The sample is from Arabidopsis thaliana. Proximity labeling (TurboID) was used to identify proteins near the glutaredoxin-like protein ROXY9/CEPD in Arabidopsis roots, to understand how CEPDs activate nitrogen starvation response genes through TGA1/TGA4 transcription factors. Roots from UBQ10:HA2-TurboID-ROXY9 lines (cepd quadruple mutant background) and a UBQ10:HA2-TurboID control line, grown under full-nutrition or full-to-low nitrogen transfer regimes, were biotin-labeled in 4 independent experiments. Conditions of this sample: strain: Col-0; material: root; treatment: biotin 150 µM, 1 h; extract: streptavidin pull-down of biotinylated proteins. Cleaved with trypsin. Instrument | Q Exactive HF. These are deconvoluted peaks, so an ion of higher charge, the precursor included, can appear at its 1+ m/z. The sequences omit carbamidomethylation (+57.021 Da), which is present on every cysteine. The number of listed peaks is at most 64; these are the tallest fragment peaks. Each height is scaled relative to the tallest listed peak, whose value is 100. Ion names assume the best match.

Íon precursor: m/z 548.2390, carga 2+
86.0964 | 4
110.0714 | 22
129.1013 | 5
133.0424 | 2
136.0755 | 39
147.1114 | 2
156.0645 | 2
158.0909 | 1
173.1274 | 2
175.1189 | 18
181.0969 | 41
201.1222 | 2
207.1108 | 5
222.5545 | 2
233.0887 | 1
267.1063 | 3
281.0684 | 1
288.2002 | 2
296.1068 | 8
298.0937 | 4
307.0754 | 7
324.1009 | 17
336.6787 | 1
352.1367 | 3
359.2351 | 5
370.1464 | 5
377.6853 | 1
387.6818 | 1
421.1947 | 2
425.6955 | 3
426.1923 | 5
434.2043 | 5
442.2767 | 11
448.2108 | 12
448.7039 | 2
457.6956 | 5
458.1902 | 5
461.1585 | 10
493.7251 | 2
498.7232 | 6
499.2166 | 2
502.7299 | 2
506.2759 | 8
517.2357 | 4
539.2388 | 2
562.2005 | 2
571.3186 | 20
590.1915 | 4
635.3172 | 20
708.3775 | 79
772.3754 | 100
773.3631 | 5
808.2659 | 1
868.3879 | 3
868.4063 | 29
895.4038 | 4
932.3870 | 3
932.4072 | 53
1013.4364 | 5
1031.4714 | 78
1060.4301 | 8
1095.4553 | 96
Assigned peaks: y1 175.1189, y2 288.2002, y3 359.2351, y4 506.2759, y5 635.3172, y6 772.3754, y7 932.4072, b2 324.1009, b3 461.1585, b6 808.2659, y1-NH3 158.0909, y4-CH4SO 442.2767, y5-CH4SO 571.3186, y6-CH4SO 708.3775, y6-H2O(2+) 377.6853, y7-CH4SO 868.4063, y7-H2O(2+) 457.6956, y7-NH3(2+) 458.1902, a2 296.1068, parent-H2O(2+) 539.2388, HE internal 267.1063, CH internal 298.0937, immonium L/I 86.0964, immonium H 110.0714, immonium C(cam) 133.0424, immonium Y 136.0755
Putative IDs:
#1 YCHEM[Oxidation]ALR (prob. 0.99)
Mods: oxidation on M5
Chemical formula: C45H70N14O14S2
Theoretical neutral mass: 1094.4637 Da
Mass error: -0.3 ppm
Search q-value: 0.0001
Neutral mass: 1094.463 Da
Stretches of unproven order: none